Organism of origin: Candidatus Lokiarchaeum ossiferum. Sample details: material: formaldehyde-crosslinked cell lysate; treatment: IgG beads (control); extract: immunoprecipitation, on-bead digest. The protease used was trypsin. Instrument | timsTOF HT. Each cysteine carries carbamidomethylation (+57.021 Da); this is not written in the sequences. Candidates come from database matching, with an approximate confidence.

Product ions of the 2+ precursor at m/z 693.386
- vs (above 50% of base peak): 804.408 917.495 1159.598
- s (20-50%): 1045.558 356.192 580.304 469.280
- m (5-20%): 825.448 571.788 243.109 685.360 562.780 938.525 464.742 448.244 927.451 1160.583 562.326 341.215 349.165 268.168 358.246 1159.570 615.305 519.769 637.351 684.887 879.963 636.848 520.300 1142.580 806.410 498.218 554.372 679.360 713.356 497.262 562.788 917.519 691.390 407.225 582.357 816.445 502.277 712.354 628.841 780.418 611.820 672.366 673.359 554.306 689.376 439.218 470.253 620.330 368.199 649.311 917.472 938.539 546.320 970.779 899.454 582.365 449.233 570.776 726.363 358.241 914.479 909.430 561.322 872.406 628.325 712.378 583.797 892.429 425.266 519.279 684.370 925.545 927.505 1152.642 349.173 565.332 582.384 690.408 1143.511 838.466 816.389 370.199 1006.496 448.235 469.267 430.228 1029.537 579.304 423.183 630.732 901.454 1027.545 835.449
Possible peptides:
* ILNQIDQIVDSK [99%]
Chemical formula: C60H104N16O21; Intensity explained: 49%; Cleavages seen: 10 of 11; Organism: Candidatus Lokiarchaeum; Neutral mass: 1384.757 Da; Stretches of unproven order: S11-K12
Peaks accounted for:
- y3 +DSK, 349.173
- y4 +V, 448.244
- y5 +I, 561.322
- y6 +Q, 689.376
- y7 +D, 804.408
- y8 +I, 917.495
- y9 +Q, 1045.558
- y10 +N, 1159.598
- y10 2+, 580.304
- y11 2+ +L, 636.848
- b3 +ILN, 341.215
- b4 +Q, 469.280
- b5 +I, 582.357
- b7 +DQ, 825.448
- b8 +I, 938.525
- b10 +VD, 1152.642
- y4-H2O, 430.228
- y6-NH3, 672.366
- y9-H2O, 1027.545
- y10-NH3, 1142.580
- y10-NH3 2+, 571.788
- y11-NH3 2+, 628.325
- b5-NH3, 565.332
- parent-H2O 2+, 684.370
- int. NQ, 243.109
- int. LNQ, 356.192
- y11 2+ 13C, 637.351